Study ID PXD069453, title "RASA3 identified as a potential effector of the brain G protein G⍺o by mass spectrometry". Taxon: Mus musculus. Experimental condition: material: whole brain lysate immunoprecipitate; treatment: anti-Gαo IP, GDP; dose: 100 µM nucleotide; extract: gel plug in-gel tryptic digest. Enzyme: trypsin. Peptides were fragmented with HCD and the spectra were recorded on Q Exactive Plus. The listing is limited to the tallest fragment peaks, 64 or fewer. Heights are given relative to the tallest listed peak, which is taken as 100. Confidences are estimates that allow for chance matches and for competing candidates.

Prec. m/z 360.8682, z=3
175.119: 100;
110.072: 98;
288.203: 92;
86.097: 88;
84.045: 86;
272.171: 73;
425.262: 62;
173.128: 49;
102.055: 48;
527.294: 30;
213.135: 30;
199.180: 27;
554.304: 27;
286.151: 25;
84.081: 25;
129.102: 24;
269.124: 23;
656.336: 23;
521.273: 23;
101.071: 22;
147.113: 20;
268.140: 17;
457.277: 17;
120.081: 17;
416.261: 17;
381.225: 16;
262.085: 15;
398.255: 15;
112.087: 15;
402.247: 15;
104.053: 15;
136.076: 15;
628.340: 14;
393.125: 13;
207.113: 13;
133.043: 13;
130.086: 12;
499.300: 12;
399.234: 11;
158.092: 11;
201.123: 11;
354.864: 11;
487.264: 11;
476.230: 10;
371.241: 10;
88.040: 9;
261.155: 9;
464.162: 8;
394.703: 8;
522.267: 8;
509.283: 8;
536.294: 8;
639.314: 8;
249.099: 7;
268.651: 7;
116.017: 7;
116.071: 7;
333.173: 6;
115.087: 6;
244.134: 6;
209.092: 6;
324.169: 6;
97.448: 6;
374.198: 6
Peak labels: [(84.045, "imm. E-H2O"), (86.097, "imm. L/I"), (101.071, "imm. Q"), (102.055, "a1"), (110.072, "imm. H"), (112.087, "imm. R-NH3"), (158.092, "y1-NH3"), (175.119, "y1"), (213.135, "y3++"), (268.140, "b2-H2O"), (268.651, "y4-H2O++"), (269.124, "b2-NH3"), (286.151, "b2"), (288.203, "y2"), (333.173, "y5-NH3++"), (354.864, "p-H2O+++"), (371.241, "a3"), (381.225, "b3-H2O"), (399.234, "b3"), (425.262, "y3"), (499.300, "a4"), (509.283, "b4-H2O"), (527.294, "b4"), (536.294, "y4-H2O"), (554.304, "y4"), (628.340, "a5"), (639.314, "b5-NH3"), (656.336, "b5")]
Plausible peptides:
#1 ERLQEHLR	99%
Formula: C45H77N17O14 | Monoisotopic mass: 1079.5836 Da | Explained intensity: 62% | Bonds covered: 6 of 7 | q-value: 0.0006 | Observed mass: 1079.583 Da